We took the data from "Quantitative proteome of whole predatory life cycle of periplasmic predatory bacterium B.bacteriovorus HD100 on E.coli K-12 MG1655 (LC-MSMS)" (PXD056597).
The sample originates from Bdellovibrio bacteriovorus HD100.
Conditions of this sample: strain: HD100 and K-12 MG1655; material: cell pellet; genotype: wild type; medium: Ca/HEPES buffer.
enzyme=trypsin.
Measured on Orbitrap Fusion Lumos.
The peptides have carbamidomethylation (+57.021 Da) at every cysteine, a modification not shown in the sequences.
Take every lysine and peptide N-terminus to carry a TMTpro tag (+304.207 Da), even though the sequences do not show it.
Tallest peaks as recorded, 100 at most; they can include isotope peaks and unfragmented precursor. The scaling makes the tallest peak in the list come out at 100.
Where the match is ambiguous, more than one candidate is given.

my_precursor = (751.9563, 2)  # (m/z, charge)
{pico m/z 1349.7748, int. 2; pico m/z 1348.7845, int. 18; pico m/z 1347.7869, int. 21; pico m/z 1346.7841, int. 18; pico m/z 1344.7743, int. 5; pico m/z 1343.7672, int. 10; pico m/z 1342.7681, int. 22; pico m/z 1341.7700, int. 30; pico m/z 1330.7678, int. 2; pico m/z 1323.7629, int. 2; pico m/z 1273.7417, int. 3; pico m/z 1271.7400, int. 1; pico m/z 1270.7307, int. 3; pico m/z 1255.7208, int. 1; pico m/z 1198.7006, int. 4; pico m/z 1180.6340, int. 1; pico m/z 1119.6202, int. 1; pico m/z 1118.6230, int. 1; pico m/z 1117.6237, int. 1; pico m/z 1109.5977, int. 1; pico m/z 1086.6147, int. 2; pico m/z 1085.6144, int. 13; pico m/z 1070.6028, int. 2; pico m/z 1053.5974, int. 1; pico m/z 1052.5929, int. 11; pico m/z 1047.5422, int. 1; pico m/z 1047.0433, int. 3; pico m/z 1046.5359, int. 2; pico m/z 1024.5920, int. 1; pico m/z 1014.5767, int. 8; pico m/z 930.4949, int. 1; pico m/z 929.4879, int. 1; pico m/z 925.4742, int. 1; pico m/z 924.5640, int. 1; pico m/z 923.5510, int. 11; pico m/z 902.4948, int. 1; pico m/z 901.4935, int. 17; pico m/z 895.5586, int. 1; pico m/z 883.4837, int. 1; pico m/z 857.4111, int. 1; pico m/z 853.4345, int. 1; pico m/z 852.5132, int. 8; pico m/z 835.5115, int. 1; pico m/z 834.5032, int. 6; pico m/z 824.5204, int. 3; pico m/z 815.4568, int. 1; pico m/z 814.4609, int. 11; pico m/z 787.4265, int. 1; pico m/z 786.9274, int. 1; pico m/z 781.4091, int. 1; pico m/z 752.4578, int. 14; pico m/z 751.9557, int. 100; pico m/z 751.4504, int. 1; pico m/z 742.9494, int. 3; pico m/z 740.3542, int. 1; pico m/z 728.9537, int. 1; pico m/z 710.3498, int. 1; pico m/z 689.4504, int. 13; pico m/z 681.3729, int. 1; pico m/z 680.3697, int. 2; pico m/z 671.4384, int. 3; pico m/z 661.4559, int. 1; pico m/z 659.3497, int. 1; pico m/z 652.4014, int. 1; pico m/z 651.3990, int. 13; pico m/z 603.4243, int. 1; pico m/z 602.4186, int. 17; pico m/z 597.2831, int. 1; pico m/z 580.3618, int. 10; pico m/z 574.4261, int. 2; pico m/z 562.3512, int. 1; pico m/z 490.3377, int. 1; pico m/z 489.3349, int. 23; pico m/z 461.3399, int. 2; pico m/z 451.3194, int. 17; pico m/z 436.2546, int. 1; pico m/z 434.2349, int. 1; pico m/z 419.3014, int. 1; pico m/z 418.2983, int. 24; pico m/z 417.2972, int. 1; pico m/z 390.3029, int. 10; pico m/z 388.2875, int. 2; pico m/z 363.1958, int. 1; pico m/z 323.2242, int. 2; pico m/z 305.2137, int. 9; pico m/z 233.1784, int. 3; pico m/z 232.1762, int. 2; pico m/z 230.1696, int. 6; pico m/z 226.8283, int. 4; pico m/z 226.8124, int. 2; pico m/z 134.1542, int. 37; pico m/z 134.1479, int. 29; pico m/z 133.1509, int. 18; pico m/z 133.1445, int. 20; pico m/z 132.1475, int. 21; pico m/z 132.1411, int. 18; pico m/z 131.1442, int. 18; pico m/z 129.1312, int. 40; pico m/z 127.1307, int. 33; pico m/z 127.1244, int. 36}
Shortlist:
#1 LALSYAEK (confident)
Mods: only the fixed ones
Formula: C57[13C]14H117N11[15N]4O19
Precursor mass error: -1.4 ppm
Intensity explained: 76%
Bond coverage: 7 of 7
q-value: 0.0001
Source protein: Universal stress protein (Bd3193, Q6MIG5)
Location: 56-63
Taxon: Bdellovibrio bacteriovorus
Precursor neutral mass: 1501.898 Da
Order taken from the database: none
Identified fragments:
mz,ion
127.1244,reporter
127.1307,reporter
129.1312,reporter
131.1442,reporter
132.1411,reporter
132.1475,reporter
133.1445,reporter
133.1509,reporter
134.1479,reporter
134.1542,reporter
305.2137,intact tag
390.3029,a1
418.2983,b1
419.3014,b1 iso1
451.3194,y1
461.3399,a2
489.3349,b2
490.3377,b2 iso1
562.3512,y2-H2O
574.4261,a3
580.3618,y2
602.4186,b3
603.4243,b3 iso1
651.3990,y3
652.4014,y3 iso1
661.4559,a4
671.4384,b4-H2O
689.4504,b4
742.9494,parent-H2O++
751.9557,parent++
752.4578,parent++ iso1
814.4609,y4
815.4568,y4 iso1
824.5204,a5
834.5032,b5-H2O
835.5115,b5-H2O iso1
852.5132,b5
883.4837,y5-H2O
895.5586,a6
901.4935,y5
902.4948,y5 iso1
923.5510,b6
1014.5767,y6
1024.5920,a7
1052.5929,b7
1053.5974,b7 iso1
1085.6144,y7
1086.6147,y7 iso1